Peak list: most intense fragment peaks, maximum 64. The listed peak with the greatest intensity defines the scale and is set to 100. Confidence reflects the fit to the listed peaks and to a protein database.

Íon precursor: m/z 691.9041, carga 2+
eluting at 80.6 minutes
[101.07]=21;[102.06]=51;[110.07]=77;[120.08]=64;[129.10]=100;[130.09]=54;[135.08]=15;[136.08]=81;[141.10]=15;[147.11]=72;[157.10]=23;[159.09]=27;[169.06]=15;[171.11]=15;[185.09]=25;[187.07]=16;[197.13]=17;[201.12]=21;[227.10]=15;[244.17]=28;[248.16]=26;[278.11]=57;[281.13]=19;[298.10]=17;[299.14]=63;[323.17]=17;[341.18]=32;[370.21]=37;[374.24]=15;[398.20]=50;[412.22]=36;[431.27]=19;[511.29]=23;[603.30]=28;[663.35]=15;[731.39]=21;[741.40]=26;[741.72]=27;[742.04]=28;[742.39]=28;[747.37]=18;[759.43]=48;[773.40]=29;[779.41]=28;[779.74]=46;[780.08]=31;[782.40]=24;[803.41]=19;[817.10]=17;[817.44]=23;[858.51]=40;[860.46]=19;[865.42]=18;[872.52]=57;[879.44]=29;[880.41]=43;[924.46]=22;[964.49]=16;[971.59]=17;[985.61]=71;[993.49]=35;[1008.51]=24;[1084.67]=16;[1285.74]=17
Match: PSNVLINTLGQVK
Probability correct: 99%
Modified residues: none; Precursor error: +0.5 ppm; Share of listed intensity explained: 36%; Cleavages seen: 9 of 12; Precursor neutral mass: 1381.794 Da
Peak assignments: 101.07 -> Imm-Q, 129.10 -> y(1)-H2O+, 130.09 -> y(1)-NH3+, 147.11 -> y(1)+, 157.10 -> a(2)+, 185.09 -> b(2)+, 281.13 -> b(3)-H2O+, 299.14 -> b(3)+, 370.21 -> a(4)+, 374.24 -> y(3)+, 398.20 -> b(4)+, 431.27 -> y(4)+, 511.29 -> b(5)+, 759.43 -> y(7)+, 872.52 -> y(8)+, 985.61 -> y(9)+, 1084.67 -> y(10)+, 1285.74 -> y(12)+

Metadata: Species sampled: Mus musculus. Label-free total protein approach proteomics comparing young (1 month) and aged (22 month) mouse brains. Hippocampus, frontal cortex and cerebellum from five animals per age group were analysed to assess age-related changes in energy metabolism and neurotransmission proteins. Recorded for this sample: strain: C57BL/10J; extract: SDS lysate, MED FASP LysC and trypsin digest. Peptides were generated by digestion with trypsin. Recorded with HCD fragmentation (instrument: Q Exactive HF).